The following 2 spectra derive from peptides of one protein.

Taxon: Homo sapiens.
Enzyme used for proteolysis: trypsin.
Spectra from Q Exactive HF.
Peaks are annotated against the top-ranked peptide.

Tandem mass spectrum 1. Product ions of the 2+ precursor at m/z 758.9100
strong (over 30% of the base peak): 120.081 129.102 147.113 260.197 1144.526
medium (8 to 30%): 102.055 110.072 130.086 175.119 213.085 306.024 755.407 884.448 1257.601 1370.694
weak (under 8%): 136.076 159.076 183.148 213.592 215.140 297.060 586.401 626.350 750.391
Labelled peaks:
ion	m/z
y1 +K	147.113
y2 +L	260.197
b5	626.350
b6 +E	755.407
b7 +E	884.448
b9 +ME	1144.526
b10 +I	1257.601
b11 +L	1370.694
y1-H2O	129.102
y1-NH3	130.086
parent-NH3++	750.391
immonium E	102.055
Proposed sequence: NRELLEEMEILK
P(correct): 90%

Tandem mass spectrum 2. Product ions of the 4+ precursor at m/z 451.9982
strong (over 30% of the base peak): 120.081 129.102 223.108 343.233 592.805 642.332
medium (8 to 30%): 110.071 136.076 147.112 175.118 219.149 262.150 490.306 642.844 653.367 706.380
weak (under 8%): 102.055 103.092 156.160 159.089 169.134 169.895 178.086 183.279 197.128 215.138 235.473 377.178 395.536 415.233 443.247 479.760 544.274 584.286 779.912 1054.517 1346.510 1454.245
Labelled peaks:
ion	m/z
y1 +R	175.118
y6++	415.233
y7++ +E	479.760
y8++ +E	544.274
y9++ +P	592.805
y9+++	395.536
y10++ +V	642.332
y11++ +K	706.380
y12++ +F	779.912
y9-NH3++	584.286
a2	219.149
internal VP-CO	169.134
internal VP	197.128
immonium E	102.055
immonium F	120.081
Proposed sequence: FVFKVPEEERLQQR
P(correct): 99%

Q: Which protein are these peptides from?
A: Serine/threonine-protein kinase MRCK beta (CDC42BPB, Q9Y5S2).